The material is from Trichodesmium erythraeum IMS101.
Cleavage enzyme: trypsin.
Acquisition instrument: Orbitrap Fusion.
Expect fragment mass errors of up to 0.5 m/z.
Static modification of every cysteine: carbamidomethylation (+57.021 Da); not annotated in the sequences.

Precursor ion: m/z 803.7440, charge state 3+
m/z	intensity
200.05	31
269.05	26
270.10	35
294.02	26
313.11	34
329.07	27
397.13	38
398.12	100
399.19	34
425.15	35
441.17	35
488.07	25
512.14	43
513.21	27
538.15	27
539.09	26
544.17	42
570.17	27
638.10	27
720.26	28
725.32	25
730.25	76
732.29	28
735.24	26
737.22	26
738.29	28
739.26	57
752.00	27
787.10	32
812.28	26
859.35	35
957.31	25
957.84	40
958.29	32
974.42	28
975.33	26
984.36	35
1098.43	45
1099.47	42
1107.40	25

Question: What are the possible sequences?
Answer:
1. QALPNGGVIFNSLNGDSNVAFFK [0.99]

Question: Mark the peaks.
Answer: 200.05 b2, 294.02 y2, 313.11 b3, 441.17 y3, 512.14 y4, 720.26 b8-NH3, 725.32 y6, 737.22 b8, 812.28 y7, 984.36 y9, 1098.43 y10

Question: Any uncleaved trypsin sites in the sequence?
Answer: No, none.

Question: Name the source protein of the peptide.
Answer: Extracellular ligand-binding receptor (Tery_0130, Q11A49), residues 225 to 247.